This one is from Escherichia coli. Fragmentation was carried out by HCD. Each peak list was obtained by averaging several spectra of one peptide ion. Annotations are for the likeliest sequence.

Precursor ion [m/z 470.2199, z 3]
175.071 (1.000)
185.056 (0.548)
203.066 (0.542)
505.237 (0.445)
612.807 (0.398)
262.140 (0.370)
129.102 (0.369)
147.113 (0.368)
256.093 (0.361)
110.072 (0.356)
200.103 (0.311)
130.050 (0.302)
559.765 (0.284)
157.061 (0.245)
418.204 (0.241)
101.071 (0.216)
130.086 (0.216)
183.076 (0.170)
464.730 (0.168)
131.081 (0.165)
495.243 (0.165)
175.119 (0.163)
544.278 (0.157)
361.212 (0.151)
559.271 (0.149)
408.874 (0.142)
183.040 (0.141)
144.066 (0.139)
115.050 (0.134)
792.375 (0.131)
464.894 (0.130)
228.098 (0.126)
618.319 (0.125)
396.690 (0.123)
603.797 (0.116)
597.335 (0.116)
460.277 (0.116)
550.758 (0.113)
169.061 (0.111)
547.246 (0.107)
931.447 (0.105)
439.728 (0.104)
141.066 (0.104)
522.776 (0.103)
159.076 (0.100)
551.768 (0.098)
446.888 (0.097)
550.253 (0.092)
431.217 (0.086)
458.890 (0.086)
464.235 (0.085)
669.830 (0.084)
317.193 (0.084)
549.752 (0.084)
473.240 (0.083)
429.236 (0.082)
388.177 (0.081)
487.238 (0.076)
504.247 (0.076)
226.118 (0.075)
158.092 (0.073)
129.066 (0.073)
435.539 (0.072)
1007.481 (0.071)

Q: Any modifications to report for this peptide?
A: Yes. Present: oxidation on H8.

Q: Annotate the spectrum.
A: y1 (147.113), y2 (262.140), y3 (361.212), y4 (460.277), y5 (597.335), y8 2+ (439.728), y9 (1007.481), y9 2+ (504.247), y11 2+ (603.797), b2 (203.066), y1-H2O (129.102), y1-NH3 (130.086), y8-NH3 2+ (431.217), y9-H2O 2+ (495.243), y10-H2O 2+ (559.271), y10-NH3 2+ (559.765), b2-H2O (185.056), b3-H2O (256.093), a2 (175.071), int AG (129.066), int SA-CO (131.081), int SA-H2O (141.066), int SA (159.076), int AQ (200.103), immonium Q (101.071), immonium H (110.072)

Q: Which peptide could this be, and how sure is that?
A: DSAQEAGH(ox)HVVDK
Match confidence: 0.90
Alternative assignments: DSAQEAGHH(ox)VVDK (confidence 0.05)
Too few site-determining ions to place the modification firmly.

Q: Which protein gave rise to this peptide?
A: Molybdenum cofactor biosynthesis protein B (moaB, P0AEZ9), residues 35 to 47.

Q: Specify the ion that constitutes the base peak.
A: m/z 175.071, ion a2, the first 2 residues (DS), charge 1+, minus CO.

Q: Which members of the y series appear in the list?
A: y1, y2, y3, y4, y5, y8, y9 and y11.

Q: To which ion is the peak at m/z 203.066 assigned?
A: It is b2 at m/z 203.066: the first 2 residues (DS), charge 1+.